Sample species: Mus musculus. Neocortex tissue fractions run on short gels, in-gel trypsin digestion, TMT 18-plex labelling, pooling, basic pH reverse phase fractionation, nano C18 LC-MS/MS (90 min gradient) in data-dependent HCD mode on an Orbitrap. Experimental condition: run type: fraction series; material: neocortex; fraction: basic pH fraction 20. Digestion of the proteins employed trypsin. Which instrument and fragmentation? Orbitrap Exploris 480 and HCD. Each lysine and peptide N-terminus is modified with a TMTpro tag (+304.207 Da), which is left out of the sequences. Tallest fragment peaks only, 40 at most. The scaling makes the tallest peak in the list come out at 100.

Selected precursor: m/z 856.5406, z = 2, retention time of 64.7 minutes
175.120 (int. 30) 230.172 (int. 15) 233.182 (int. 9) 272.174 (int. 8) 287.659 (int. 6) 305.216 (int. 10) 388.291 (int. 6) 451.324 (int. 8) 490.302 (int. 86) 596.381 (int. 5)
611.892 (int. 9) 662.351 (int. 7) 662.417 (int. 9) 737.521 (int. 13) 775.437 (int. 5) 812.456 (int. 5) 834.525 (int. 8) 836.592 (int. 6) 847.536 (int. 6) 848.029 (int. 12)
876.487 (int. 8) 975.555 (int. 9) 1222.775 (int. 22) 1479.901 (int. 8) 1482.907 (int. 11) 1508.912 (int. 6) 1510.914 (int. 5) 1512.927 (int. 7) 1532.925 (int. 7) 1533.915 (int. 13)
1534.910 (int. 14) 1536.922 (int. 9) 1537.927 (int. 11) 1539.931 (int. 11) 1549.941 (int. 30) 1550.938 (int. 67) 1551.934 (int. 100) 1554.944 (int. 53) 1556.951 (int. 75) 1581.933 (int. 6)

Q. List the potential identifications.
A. KVTLGDTLTR
How sure: confident

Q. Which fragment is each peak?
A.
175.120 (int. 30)[y1] 230.172 (int. 15)[?] 233.182 (int. 9)[?] 272.174 (int. 8)[?] 287.659 (int. 6)[?] 305.216 (int. 10)[intact tag] 388.291 (int. 6)[?] 451.324 (int. 8)[?] 490.302 (int. 86)[y4] 596.381 (int. 5)[?]
611.892 (int. 9)[b6++] 662.351 (int. 7)[y6] 662.417 (int. 9)[b7++] 737.521 (int. 13)[b1] 775.437 (int. 5)[y7] 812.456 (int. 5)[?] 834.525 (int. 8)[?] 836.592 (int. 6)[b2] 847.536 (int. 6)[prec-H2O++] 848.029 (int. 12)[prec-NH3++]
876.487 (int. 8)[y8] 975.555 (int. 9)[y9] 1222.775 (int. 22)[b6] 1479.901 (int. 8)[?] 1482.907 (int. 11)[?] 1508.912 (int. 6)[?] 1510.914 (int. 5)[?] 1512.927 (int. 7)[?] 1532.925 (int. 7)[?] 1533.915 (int. 13)[?]
1534.910 (int. 14)[?] 1536.922 (int. 9)[?] 1537.927 (int. 11)[?] 1539.931 (int. 11)[?] 1549.941 (int. 30)[?] 1550.938 (int. 67)[?] 1551.934 (int. 100)[?] 1554.944 (int. 53)[?] 1556.951 (int. 75)[?] 1581.933 (int. 6)[?]

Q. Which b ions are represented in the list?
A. b1, b2, b6 and b7.

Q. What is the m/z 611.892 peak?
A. The ion observed at m/z 611.892 is b6++. It represents the first 6 residues (KVTLGD), charge 2+.

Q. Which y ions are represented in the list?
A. y1, y4, y6, y7, y8 and y9.